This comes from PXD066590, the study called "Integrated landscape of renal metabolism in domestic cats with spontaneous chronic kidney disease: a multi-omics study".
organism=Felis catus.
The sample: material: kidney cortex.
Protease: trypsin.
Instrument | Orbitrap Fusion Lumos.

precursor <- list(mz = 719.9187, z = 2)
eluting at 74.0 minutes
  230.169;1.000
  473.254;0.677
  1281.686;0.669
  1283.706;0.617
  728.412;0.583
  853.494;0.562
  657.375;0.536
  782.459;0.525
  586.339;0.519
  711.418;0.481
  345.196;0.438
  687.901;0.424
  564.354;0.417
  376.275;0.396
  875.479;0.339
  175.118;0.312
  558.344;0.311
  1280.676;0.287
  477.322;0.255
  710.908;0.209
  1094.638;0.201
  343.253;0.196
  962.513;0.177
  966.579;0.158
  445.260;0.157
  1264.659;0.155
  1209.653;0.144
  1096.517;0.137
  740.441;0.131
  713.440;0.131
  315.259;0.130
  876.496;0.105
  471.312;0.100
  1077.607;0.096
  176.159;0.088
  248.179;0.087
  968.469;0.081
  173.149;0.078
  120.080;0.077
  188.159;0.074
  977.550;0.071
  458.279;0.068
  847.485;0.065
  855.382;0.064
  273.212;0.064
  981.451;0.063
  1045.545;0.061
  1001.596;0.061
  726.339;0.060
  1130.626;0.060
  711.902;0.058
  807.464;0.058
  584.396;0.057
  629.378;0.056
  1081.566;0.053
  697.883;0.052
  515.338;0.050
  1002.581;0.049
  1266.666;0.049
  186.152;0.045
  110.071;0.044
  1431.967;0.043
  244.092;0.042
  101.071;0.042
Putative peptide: [TMT6plex]-DQIAAFSTK[TMT6plex]
Certainty: near certain, 99%
Mods: a TMT 6/10/11-plex tag on the N-terminus and a TMT 6/10/11-plex tag on K9 | Mass error: -0.3 ppm | Cleavages seen: 8 of 8 | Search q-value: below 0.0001 | Protein: Carbonic anhydrase (CA4, A0ABI7XS31) | Location: 248-256 | Taxon: Felis catus | Measured neutral mass: 1437.823 Da | Stretches of unproven order: none
Interpreted peaks:
- whole tag, 230.169
- b(2), 473.254
- b(5), 728.412
- y(6), 853.494
- b(4), 657.375
- y(5), 782.459
- b(3), 586.339
- y(4), 711.418
- b(1), 345.196
- y(3), 564.354
- y(1), 376.275
- b(6), 875.479
- a(3), 558.344
- y(2), 477.322
- precursor-H2O(2+), 710.908
- y(8), 1094.638
- b(7), 962.513
- y(7), 966.579
- a(2), 445.260
- y(8)-NH3, 1077.607
- immonium F, 120.080
- a(6), 847.485
- b(8)-H2O, 1045.545
- a(4), 629.378
- immonium Q, 101.071